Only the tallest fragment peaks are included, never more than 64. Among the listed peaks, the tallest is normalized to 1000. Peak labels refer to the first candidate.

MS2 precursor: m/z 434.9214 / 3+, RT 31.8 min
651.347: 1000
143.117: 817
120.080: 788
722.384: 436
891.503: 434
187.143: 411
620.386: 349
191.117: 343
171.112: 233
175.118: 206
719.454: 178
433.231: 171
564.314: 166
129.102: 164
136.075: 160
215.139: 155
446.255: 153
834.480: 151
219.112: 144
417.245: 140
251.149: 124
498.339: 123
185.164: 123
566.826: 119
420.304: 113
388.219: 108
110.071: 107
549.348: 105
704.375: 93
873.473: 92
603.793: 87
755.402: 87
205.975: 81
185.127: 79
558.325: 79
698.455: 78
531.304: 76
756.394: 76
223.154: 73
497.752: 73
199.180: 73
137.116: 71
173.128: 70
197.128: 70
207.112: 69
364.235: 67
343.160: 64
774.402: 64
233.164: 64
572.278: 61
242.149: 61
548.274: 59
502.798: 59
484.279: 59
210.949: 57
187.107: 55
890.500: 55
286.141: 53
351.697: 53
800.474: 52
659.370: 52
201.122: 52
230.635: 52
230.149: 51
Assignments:
420.304 y3 +VR(+10)K(+8)
549.348 y4 +E
620.386 y5 +A
719.454 y6 +V
834.480 y7 +D
891.503 y8 +G
446.255 y8(2+)
502.798 y9(2+) +L
531.304 y10(2+) +G
566.826 y11(2+) +A
171.112 b2 +GL
242.149 b3 +A
137.116 y1-H2O
143.117 a2
286.141 int(LGD)
343.160 int(GLGD)
What it could be:
* GLAGLGDVAEVR(+10)K(+8) (very high)
Elemental formula: C43[13C]12H97N11[15N]6O18; Precursor mass error: +0.1 ppm; Share of listed intensity explained: 31%; Bond coverage: 9 of 12; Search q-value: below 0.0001; Protein's organism: Homo sapiens; Measured neutral mass: 1301.742 Da; Residues whose order the peaks leave open: G1-L2, V11-K13

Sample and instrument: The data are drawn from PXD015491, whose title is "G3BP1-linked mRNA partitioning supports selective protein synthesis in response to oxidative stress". The sample comes from Homo sapiens. Experimental condition: strain: PC-3; material: cells; extract: streptavidin pull-down of APEX-biotinylated proteins; silac mix: light empty-vector APEX control and heavy APEX-G3BP1. Digest: trypsin. Instrument = Orbitrap Fusion Lumos; fragmentation = HCD.